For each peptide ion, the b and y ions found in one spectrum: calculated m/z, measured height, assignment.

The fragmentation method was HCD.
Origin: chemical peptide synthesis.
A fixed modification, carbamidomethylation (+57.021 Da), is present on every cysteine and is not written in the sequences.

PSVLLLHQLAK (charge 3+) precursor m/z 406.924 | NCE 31
147.113 → 999 (y1)
185.092 → 346 (b2)
218.150 → 281 (y2)
284.160 → 385 (b3)
298.679 → 204 (y5++)
331.234 → 208 (y3)
355.221 → 248 (y6++)
380.739 → 108 (b7++)
397.245 → 334 (b4)
444.769 → 616 (b8++)
459.293 → 360 (y4)
468.305 → 334 (y8++)
510.329 → 174 (b5)
561.356 → 396 (y10++)
596.352 → 783 (y5)
709.436 → 770 (y6)
822.520 → 615 (y7)
935.604 → 365 (y8)

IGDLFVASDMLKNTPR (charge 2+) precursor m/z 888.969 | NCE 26
175.119 → 58 (y1)
272.172 → 66 (y2)
286.140 → 195 (b3)
373.219 → 86 (y3)
399.224 → 89 (b4)
487.262 → 89 (y4)
546.292 → 186 (b5)
615.357 → 186 (y5)
616.327 → 116 (y11++)
645.361 → 98 (b6)
689.861 → 245 (y12++)
716.398 → 77 (b7)
746.403 → 317 (y13++)
832.427 → 99 (y15++)
859.482 → 244 (y7)
974.509 → 212 (y8)
1061.541 → 565 (y9)
1132.578 → 999 (y10)
1231.646 → 508 (y11)
1378.715 → 84 (y12)

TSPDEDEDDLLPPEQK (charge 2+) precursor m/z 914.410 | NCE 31
147.113 → 8 (y1)
189.087 → 17 (b2)
275.171 → 25 (y2)
404.214 → 8 (y3)
501.267 → 92 (y4)
598.320 → 999 (y5)
711.404 → 50 (y6)
820.370 → 72 (y14++)
824.488 → 21 (y7)
939.515 → 22 (y8)
1054.542 → 29 (y9)
1117.417 → 15 (b10)
1183.584 → 16 (y10)
1230.501 → 7 (b11)
1298.611 → 26 (y11)
1427.654 → 7 (y12)
1542.681 → 5 (y13)

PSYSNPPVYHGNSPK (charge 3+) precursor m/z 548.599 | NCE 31
147.113 → 69 (y1)
185.092 → 58 (b2)
244.166 → 41 (y2)
320.164 → 25 (y6++)
401.696 → 23 (y7++)
499.756 → 32 (y9++)
502.262 → 34 (y5)
548.283 → 999 (y10++)
639.321 → 25 (y6)
648.820 → 28 (y12++)
730.352 → 43 (y13++)
773.868 → 47 (y14++)
802.384 → 35 (y7)
901.453 → 19 (y8)
998.505 → 54 (y9)
1095.558 → 55 (y10)

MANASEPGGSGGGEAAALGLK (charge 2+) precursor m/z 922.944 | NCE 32
147.113 → 42 (y1)
203.085 → 80 (b2)
260.197 → 9 (y2)
317.128 → 312 (b3)
317.218 → 102 (y3)
388.165 → 139 (b4)
430.302 → 79 (y4)
475.197 → 47 (b5)
501.340 → 100 (y5)
572.377 → 80 (y6)
604.240 → 51 (b6)
621.328 → 219 (y15++)
643.414 → 93 (y7)
772.456 → 18 (y8)
829.478 → 38 (y9)
886.499 → 49 (y10)
943.521 → 109 (y11)
1030.553 → 60 (y12)
1087.574 → 64 (y13)
1144.596 → 95 (y14)
1241.648 → 999 (y15)
1370.691 → 55 (y16)
1457.723 → 88 (y17)
1528.760 → 18 (y18)

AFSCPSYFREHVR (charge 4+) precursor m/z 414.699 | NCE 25
175.119 → 26 (y1)
206.127 → 2 (y3++)
219.113 → 51 (b2)
274.187 → 4 (y2)
281.824 → 2 (y6+++)
306.145 → 7 (b3)
336.179 → 3 (y7+++)
348.699 → 6 (y5++)
397.540 → 98 (y9+++)
411.246 → 10 (y3)
422.233 → 58 (y6++)
450.884 → 50 (y10+++)
466.175 → 6 (b4)
479.895 → 5 (y11+++)
503.764 → 119 (y7++)
528.917 → 7 (y12+++)
540.289 → 3 (y4)
547.281 → 98 (y8++)
595.807 → 999 (y9++)
650.260 → 1 (b6)
675.822 → 70 (y10++)
719.338 → 61 (y11++)

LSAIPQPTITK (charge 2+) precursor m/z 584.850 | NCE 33
147.113 → 19 (y1)
201.123 → 77 (b2)
248.160 → 38 (y2)
272.160 → 214 (b3)
361.245 → 24 (y3)
385.245 → 29 (b4)
392.732 → 124 (y7++)
449.274 → 5 (y8++)
462.292 → 11 (y4)
559.345 → 573 (y5)
687.404 → 20 (y6)
784.456 → 999 (y7)
897.540 → 40 (y8)
968.578 → 54 (y9)
1055.609 → 46 (y10)

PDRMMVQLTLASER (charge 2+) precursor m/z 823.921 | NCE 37
175.119 → 999 (y1)
213.087 → 84 (b2)
369.188 → 227 (b3)
391.194 → 96 (y3)
429.702 → 154 (b7++)
462.231 → 165 (y4)
500.229 → 124 (b4)
536.768 → 104 (b9++)
631.269 → 112 (b5)
676.362 → 184 (y6)
717.881 → 991 (y12++)
730.337 → 124 (b6)
775.395 → 118 (y13++)
789.446 → 174 (y7)
858.396 → 231 (b7)
917.505 → 252 (y8)
971.480 → 141 (b8)
1016.573 → 245 (y9)
1072.528 → 171 (b9)
1147.614 → 377 (y10)
1278.654 → 310 (y11)
1472.724 → 148 (b13)

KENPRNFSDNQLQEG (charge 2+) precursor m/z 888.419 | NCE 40
205.082 → 86 (y2)
258.145 → 198 (b2)
333.140 → 114 (y3)
372.188 → 251 (b3)
544.760 → 583 (b9++)
601.781 → 752 (b10++)
625.342 → 248 (b5)
665.810 → 610 (b11++)
722.352 → 212 (b12++)
739.385 → 199 (b6)
886.453 → 147 (b7)
1088.512 → 999 (b9)
1202.555 → 576 (b10)
1330.613 → 181 (b11)

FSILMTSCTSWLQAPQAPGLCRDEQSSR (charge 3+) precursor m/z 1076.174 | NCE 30
175.119 → 373 (y1)
235.108 → 221 (b2)
348.192 → 199 (b3)
606.284 → 300 (y5)
652.804 → 391 (y11++)
688.323 → 163 (y12++)
780.396 → 125 (b7)
800.878 → 567 (y14++)
836.397 → 545 (y15++)
900.426 → 362 (y16++)
956.968 → 225 (y17++)
1050.008 → 202 (y18++)
1093.524 → 298 (y19++)
1144.048 → 491 (y20++)
1224.063 → 317 (y21++)
1253.606 → 127 (b22++)
1267.579 → 726 (y22++)
1304.601 → 186 (y11)
1318.103 → 999 (y23++)
1375.638 → 171 (y12)
1375.640 → 171 (b24++)
1383.623 → 695 (y24++)
1440.165 → 347 (y25++)

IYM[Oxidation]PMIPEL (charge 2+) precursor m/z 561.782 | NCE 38
132.102 → 999 (y1)
277.155 → 964 (b2)
521.243 → 206 (b4)
652.283 → 303 (b5)
765.367 → 139 (b6)

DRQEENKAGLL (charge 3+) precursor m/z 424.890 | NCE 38
132.102 → 999 (y1)
245.186 → 34 (y2)
272.135 → 393 (b2)
400.194 → 297 (b3)
450.712 → 85 (b7++)
486.231 → 48 (b8++)
501.340 → 57 (y5)
514.741 → 148 (b9++)
529.237 → 417 (b4)
615.382 → 35 (y6)
658.279 → 246 (b5)
772.322 → 353 (b6)
900.417 → 89 (b7)

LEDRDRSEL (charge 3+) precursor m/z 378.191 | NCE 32
132.102 → 154 (y1)
243.134 → 91 (b2)
388.206 → 223 (y6++)
393.199 → 39 (b6++)
445.720 → 379 (y7++)
501.236 → 365 (b8++)
504.278 → 82 (y4)
510.241 → 999 (y8++)
619.305 → 60 (y5)
629.289 → 44 (b5)

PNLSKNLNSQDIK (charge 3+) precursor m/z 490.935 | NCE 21
147.113 → 67 (y1)
212.103 → 165 (b2)
260.197 → 630 (y2)
295.661 → 6 (y5++)
325.187 → 62 (b3)
327.682 → 7 (b6++)
375.224 → 10 (y3)
384.224 → 28 (b7++)
409.224 → 5 (y7++)
412.219 → 19 (b4)
441.246 → 15 (b8++)
466.246 → 6 (y8++)
484.762 → 10 (b9++)
503.282 → 14 (y4)
530.293 → 21 (y9++)
540.314 → 22 (b5)
548.791 → 11 (b10++)
573.809 → 168 (y10++)
590.314 → 69 (y5)
606.304 → 999 (b11++)
630.351 → 337 (y11++)
654.357 → 17 (b6)
662.846 → 18 (b12++)
687.373 → 351 (y12++)
704.357 → 57 (y6)
767.441 → 13 (b7)
817.441 → 13 (y7)
881.484 → 9 (b8)
931.484 → 12 (y8)
1211.601 → 4 (b11)